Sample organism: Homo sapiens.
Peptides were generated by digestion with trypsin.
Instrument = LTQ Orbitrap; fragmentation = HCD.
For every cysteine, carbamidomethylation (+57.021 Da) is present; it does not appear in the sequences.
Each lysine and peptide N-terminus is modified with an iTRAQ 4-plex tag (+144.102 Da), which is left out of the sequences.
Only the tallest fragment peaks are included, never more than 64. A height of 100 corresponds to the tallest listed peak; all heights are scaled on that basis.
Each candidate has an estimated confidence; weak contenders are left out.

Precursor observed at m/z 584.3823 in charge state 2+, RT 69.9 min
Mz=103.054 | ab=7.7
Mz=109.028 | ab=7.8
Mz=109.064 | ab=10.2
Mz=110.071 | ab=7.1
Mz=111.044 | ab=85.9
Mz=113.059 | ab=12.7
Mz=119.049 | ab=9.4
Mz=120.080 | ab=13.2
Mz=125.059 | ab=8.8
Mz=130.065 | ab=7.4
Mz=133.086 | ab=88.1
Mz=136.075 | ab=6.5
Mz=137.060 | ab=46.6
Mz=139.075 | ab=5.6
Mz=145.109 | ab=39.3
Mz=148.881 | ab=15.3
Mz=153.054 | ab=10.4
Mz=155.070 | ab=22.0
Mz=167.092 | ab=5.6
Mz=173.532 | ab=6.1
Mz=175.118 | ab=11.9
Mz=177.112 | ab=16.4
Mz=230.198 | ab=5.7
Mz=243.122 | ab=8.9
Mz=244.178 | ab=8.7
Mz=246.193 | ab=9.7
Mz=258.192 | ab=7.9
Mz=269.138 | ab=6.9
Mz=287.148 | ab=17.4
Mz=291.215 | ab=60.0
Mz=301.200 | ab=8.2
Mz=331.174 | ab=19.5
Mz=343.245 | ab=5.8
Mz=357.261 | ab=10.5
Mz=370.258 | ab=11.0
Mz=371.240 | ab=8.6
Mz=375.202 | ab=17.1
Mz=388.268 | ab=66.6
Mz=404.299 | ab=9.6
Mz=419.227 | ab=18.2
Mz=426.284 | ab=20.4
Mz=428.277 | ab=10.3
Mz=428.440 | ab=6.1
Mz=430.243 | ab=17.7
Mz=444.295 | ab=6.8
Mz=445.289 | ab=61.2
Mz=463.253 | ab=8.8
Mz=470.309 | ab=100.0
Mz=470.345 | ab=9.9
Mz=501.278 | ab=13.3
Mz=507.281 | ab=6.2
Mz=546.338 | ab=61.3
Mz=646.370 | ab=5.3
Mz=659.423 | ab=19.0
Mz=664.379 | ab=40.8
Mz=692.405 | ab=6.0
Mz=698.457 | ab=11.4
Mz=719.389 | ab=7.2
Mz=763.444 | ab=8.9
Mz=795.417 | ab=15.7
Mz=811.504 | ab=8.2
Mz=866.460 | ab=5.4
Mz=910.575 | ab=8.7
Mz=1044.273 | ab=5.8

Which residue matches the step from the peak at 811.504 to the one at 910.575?
The spacing comes out at 99.071. That corresponds to valine (V), residue mass 99.068.

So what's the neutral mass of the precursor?
1166.750 Da, calculated as (m/z − 1.00728) × 2.

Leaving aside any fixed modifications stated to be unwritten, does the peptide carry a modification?
No, none to report.

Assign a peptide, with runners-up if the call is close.
IVLLDVPVR
ID confidence: 0.99
Close rivals: none

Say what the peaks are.
470.309 = y4, 145.109 = whole tag, 175.118 = y1, 698.457 = b5, 357.261 = b2, 470.345 = b3, 910.575 = y8, 371.240 = y3, 811.504 = y7, 258.192 = b1, 230.198 = a1

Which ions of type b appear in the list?
b1, b2, b3 and b5.

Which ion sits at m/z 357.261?
The peak at m/z 357.261 is the ion b2, which here means the first 2 residues (IV), charge 1+.

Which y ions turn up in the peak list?
y1, y3, y4, y7 and y8.

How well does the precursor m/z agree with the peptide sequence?
The theoretical value, m/z 584.3827, yields a relative error of -0.7 ppm.